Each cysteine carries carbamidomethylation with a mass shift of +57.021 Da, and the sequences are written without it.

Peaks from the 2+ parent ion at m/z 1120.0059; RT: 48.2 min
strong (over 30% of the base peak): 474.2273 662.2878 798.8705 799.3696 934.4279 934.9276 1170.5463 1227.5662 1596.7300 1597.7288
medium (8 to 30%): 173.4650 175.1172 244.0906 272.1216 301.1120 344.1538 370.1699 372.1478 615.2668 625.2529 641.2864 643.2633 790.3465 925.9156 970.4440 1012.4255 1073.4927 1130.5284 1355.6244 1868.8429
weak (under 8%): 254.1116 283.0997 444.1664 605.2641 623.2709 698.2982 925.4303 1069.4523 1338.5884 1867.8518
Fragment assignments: 175.12: y1+; 474.23: y4+; 605.26: y5+; 662.29: y6+; 790.35: y7+; 1073.49: y10+; 1170.55: y11+; 1227.57: y12+; 1355.62: y13+; 1596.73: y16+; 798.87: y16++; 1867.85: y19+; 934.43: y19++; 244.09: b3+; 301.11: b4+; 372.15: b5+; 643.26: b8+; 1012.43: b12+; 1069.45: b13+; 344.15: y3-NH3+; 1338.59: y13-NH3+; 925.43: y19-H2O++; 925.92: y19-NH3++; 283.10: b4-H2O+; 625.25: b8-H2O+; 615.27: a8+; 254.11: int(P(ox)GT-H2O); 272.12: int(P(ox)GT); 370.17: int(P(ox)GAQ); 799.37: y16++ isotope; 934.93: y19++ isotope; 1597.73: y16+ isotope; 1868.84: y19+ isotope
Ranked matches:
1. GDAGAP(ox)GTP(ox)GAQGPP(ox)GLQGMP(ox)GER [medium, 70%]

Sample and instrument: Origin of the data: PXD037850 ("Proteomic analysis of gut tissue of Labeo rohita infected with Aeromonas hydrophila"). Species of origin: Labeo rohita. The sample: material: intestine tissue; treatment: vehicle (PBS injection); time: 48 hours post infection. Proteolytic enzyme: trypsin. The instrument was Orbitrap Fusion, and the fragmentation method was HCD.